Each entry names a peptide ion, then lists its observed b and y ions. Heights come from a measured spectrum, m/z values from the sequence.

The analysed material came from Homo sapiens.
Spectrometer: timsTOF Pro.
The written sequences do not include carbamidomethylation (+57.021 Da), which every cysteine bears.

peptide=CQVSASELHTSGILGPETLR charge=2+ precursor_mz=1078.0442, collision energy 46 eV
388.165 51 b3+
389.251 32 y3+
475.197 14 b4+
615.346 40 y5+
633.266 56 b6+
672.367 100 y6+
762.309 85 b7+
785.452 38 y7+
875.393 14 b8+
955.557 31 y9+
1012.452 14 b9+
1113.499 71 b10+
1143.637 89 y11+
1200.531 38 b11+
1280.696 33 y12+
1483.721 15 b14+

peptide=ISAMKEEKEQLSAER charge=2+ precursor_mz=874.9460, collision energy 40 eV
272.160 19 b3+
304.162 34 y2+
375.199 34 y3+
403.201 16 b4+
462.231 33 y4+
531.296 17 b5+
575.315 32 y5+
660.339 40 b6+
703.373 100 y6+
789.381 9 b7+
832.416 38 y7+
917.476 18 b8+
960.511 37 y8+
1046.519 9 b9+
1089.553 23 y9+
1218.596 38 y10+
1346.691 26 y11+
1445.730 8 b13+

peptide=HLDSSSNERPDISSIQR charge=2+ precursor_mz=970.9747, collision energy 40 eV
251.150 14 b2+
303.178 45 y2+
590.326 14 y5+
627.273 30 b6+
703.410 100 y6+
741.316 30 b7+
870.359 34 b8+
1238.540 33 b11+

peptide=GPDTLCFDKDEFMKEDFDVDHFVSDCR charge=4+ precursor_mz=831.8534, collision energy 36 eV
335.150 76 y2+
371.156 38 b4+
450.177 13 y3+
460.706 24 y7++
484.240 20 b5+
518.219 24 y8++
537.209 27 y4+
567.753 49 y9++
625.267 32 y10++
636.277 100 y5+
639.769 22 b11++
644.271 7 b6+
698.801 26 y11++
713.303 19 b12++
756.315 18 y12++
778.823 6 b13++
783.345 16 y6+
791.339 23 b7+
820.836 37 y13++
884.883 40 y14++
906.366 32 b8+
907.392 27 b15++
920.404 35 y7+
950.404 16 y15++
964.906 41 b16++
1023.938 18 y16++
1035.431 14 y8+
1038.440 31 b17++
1095.953 26 b18++
1145.488 22 b19++
1145.973 24 y18++
1149.488 20 b10+
1203.001 46 b20++
1210.020 27 y19++
1267.534 32 y20++
1271.531 6 b21++
1425.599 14 b12+
1556.640 16 b13+
1585.662 6 y25++

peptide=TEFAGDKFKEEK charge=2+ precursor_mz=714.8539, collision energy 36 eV
231.098 74 b2+
276.155 86 y2+
378.166 95 b3+
405.198 81 y3+
449.203 32 b4+
533.293 32 y4+
621.251 100 b6+
680.361 50 y5+
749.346 77 b7+
808.456 59 y6+
896.415 14 b8+
923.483 39 y7+
980.505 71 y8+
1051.542 100 y9+
1153.552 71 b10+
1198.610 71 y10+
1282.595 71 b11+

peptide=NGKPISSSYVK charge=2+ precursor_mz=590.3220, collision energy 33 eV
300.167 37 b3+
409.245 70 y3+
496.277 60 y4+
510.303 70 b5+
583.309 53 y5+
597.336 19 b6+
670.341 51 y6+
684.367 51 b7+
783.425 40 y7+
880.477 100 y8+
934.463 41 b9+
1008.572 23 y9+
1033.531 21 b10+